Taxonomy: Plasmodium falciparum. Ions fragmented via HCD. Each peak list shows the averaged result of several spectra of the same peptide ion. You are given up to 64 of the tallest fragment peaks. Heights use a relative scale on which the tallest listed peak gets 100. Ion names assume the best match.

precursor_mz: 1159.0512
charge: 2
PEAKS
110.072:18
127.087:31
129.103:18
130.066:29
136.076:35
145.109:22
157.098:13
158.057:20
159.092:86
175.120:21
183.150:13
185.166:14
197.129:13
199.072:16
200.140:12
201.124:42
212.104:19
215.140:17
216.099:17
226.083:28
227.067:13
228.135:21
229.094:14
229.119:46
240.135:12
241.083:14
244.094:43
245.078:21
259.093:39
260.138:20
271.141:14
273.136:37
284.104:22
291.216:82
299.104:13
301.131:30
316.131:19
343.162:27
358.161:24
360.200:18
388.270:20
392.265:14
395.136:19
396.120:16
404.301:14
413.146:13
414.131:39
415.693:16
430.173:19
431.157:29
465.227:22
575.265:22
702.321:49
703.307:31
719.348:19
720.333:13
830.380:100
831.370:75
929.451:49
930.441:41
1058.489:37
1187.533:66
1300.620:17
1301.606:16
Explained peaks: 145.109 = cleaved tag | 159.092 = W immonium | 260.138 = b1 | 343.162 = int. VEN | 358.161 = int. VEE | 413.146 = int. WED-H2O | 430.173 = int. ENW | 431.157 = int. WED | 702.321 = b6 | 830.380 = b7 | 831.370 = b7 13C | 929.451 = b8 | 930.441 = b8 13C | 1058.489 = b9 | 1187.533 = b10 | 1300.620 = b11 | 1301.606 = b11 13C
Interpretation: (itraq4)-DGAADQQVEEIVENWEDLL
Match probability: 90%
Mods: an iTRAQ 4-plex tag on the N-terminus; Calculated monoisotopic mass: 2316.0879 Da; Intensity explained: 39%; Bond coverage: 7 of 18; Order taken from the database: G2-Q6, V12-L19